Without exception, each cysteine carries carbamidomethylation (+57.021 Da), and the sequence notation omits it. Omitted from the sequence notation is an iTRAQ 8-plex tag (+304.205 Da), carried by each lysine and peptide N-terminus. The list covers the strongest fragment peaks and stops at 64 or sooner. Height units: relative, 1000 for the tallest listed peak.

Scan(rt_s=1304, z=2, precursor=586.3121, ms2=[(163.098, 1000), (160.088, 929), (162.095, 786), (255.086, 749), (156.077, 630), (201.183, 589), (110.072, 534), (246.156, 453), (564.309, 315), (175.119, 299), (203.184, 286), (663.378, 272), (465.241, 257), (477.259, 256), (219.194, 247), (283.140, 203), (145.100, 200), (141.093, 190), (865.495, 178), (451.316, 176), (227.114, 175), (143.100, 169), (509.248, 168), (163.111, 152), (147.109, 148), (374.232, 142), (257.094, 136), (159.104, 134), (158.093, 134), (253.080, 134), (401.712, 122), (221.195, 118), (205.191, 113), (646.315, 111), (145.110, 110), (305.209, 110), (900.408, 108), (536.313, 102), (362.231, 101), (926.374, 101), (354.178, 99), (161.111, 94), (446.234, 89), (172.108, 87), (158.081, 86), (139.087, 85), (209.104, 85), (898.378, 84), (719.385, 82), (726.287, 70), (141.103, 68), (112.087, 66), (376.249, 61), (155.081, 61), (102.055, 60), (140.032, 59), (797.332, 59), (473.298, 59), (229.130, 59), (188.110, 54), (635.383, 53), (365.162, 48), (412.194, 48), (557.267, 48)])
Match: CVVPGQAH
Confidence: confident
Could also be: -
Formula: C43[13C]7H82N15[15N]O14S | Error: -2.2 ppm | Matched intensity: 21% | Bonds covered: 6 of 7 | Protein: Basement membrane-specific heparan sulfate proteoglycan core protein (HSPG2, P98160) | Organism: Homo sapiens
Assignments: 156.08: y1 +H, 227.11: y2 +A, 412.19: y4 +GQ, 509.25: y5 +P, 465.24: b1 +C, 564.31: b2 +V, 663.38: b3 +V, 209.10: y2-H2O, 536.31: a2, 635.38: a3, 110.07: imm(H)

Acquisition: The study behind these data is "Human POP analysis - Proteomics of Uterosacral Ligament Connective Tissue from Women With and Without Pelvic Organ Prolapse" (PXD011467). Sample origin: Homo sapiens. Recorded for this sample: material: uterosacral ligament connective tissue. Digestion enzyme: trypsin. Recorded on Q Exactive.